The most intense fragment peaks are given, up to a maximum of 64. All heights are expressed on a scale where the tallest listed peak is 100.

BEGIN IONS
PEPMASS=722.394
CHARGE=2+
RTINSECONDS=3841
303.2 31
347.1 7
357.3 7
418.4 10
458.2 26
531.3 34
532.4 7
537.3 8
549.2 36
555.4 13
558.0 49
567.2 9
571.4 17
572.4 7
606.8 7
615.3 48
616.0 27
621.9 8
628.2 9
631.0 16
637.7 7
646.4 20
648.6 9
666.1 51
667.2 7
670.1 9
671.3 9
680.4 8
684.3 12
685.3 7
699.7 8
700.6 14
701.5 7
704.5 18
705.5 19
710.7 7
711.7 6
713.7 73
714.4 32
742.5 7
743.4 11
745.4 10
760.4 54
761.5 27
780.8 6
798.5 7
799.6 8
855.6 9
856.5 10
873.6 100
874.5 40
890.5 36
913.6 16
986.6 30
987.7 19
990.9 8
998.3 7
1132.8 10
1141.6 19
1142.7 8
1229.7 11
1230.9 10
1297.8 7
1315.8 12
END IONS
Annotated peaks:
- y2 +RK, 303.2
- y3 +D, 418.4
- y4 +I, 531.3
- y5 +D, 646.4
- y6 +N, 760.4
- y7 +L, 873.6
- y8 +I, 986.6
- y9(2+) +Q, 558.0
- y10 +D, 1229.7
- y10(2+), 615.3
- y11(2+) +T, 666.1
- b4, 458.2
- b5 +I, 571.4
- b6 +L, 684.3
- b7 +N, 798.5
- b8 +D, 913.6
- b10 +ID, 1141.6
- b11 +R, 1297.8
- y6-18, 742.5
- y6-17, 743.4
- y7-17, 856.5
- precursor-18(2+), 713.7
- y4 M+1, 532.4
- b5 M+1, 572.4
- b6 M+1, 685.3
- y6 M+1, 761.5
- y7 M+1, 874.5
- y8 M+1, 987.7
- b10 M+1, 1142.7
- y10 M+1, 1230.9
Hits:
* ITDQILNDIDRK (high, 99%)
Elemental formula: C61H106N18O22 | Theoretical neutral mass: 1442.7729 Da | Matched intensity: 65% | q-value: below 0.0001 | Measured neutral mass: 1442.773 Da

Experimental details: Species sampled: Staphylococcus aureus subsp. aureus str. Newman. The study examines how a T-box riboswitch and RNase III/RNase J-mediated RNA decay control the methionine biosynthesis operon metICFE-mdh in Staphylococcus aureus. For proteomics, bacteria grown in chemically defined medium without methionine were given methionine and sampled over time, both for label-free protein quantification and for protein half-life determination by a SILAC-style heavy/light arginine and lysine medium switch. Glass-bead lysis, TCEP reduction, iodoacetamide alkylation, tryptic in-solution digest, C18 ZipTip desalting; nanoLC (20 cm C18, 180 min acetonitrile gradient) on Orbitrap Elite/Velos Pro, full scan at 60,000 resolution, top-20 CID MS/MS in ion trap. Recorded for this sample: strain: Newman; material: cells; medium: chemically defined medium without methionine; treatment: methionine addition after methionine deprivation; dose: 10 mM methionine; time: 240 min after methionine addition; method: Orbitrap Elite, label-free. Proteolysis was carried out with trypsin. Precursors were fragmented using CID. Fragment tolerance: 0.5 m/z.